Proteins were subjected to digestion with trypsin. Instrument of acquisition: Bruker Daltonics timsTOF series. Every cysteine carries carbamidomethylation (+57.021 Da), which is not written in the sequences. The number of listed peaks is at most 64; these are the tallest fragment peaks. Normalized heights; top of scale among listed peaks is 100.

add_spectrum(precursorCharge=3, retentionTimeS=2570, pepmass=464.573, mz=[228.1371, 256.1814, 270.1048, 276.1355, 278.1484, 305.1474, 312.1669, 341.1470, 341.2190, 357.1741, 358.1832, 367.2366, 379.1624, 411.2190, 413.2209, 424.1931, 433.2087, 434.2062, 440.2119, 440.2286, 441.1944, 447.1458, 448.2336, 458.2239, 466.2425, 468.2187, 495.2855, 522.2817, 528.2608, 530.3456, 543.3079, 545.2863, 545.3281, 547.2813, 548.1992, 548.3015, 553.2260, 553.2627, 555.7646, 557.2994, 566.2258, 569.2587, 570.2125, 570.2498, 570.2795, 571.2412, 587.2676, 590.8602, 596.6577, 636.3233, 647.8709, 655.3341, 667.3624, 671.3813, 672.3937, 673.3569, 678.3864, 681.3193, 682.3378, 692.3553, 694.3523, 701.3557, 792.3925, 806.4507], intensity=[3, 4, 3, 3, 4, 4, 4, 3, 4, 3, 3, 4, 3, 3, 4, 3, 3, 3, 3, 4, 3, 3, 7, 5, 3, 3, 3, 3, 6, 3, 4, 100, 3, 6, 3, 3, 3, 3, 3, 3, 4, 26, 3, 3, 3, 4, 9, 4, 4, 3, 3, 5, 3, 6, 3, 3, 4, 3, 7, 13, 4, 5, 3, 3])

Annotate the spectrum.
448.23 [y3 +CLR]; 545.29 [y4 +P]; 692.36 [y5 +F]; 228.14 [b2 +QV]; 357.17 [b3 +E]; 458.22 [b4 +T]; 587.27 [b5 +E]; 528.26 [y4-NH3]; 440.21 [b4-H2O]; 441.19 [b4-NH3]; 569.26 [b5-H2O]; 682.34 [b6-H2O]

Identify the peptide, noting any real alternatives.
QVETELFPCLR 0.99

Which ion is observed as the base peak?
m/z 545.2863 is labelled y4, which refers to the last 4 residues (PCLR), charge 1+.

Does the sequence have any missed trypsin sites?
No missed cleavages.

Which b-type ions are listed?
b2, b3, b4 and b5.

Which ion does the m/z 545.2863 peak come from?
The peak at m/z 545.2863 is y4: the last 4 residues (PCLR), charge 1+.